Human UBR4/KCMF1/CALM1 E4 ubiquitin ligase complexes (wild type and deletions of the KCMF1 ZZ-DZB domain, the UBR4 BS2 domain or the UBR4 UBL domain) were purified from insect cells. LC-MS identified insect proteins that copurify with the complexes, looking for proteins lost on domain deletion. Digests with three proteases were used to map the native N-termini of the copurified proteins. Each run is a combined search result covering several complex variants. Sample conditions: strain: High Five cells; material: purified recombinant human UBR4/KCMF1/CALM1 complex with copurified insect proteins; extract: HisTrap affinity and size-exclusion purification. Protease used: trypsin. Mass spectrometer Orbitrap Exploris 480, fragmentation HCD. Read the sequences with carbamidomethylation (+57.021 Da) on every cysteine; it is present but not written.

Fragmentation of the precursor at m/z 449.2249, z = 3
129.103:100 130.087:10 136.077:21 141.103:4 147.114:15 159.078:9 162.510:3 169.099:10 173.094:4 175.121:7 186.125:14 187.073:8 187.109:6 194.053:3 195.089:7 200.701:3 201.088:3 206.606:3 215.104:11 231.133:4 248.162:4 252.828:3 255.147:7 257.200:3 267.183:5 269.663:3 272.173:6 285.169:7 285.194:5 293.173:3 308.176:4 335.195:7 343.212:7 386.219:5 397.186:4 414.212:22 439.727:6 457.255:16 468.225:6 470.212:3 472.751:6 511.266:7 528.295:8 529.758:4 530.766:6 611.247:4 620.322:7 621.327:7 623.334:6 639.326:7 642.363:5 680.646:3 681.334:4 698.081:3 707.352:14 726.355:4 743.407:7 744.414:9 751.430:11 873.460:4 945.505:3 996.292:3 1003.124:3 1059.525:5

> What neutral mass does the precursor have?
By the relation M = (m/z − 1.00728) × 3, M is 1344.653 Da.

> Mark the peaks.
- 136.077: imm. Y
- 175.121: y1
- 255.147: y2-NH3
- 272.173: y2
- 285.169: b2
- 343.212: y3
- 386.219: a3
- 397.186: b3-NH3
- 414.212: b3
- 457.255: y4
- 511.266: b4
- 620.322: y5
- 639.326: b5
- 707.352: y6
- 726.355: b6

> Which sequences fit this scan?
{"RQEPQSYNAPR": "99%"}

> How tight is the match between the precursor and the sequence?
Referenced to the computed m/z of 449.2251, the error is -0.4 ppm.

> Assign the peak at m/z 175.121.
m/z: 175.121 | Ion: y1 | Description: the last residue (R), charge 1+

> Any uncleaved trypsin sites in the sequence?
1 in total, after R1.

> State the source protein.
Protein PRRC2C-like (LOC113493000, A0A7E5VE28), residues 632 to 642.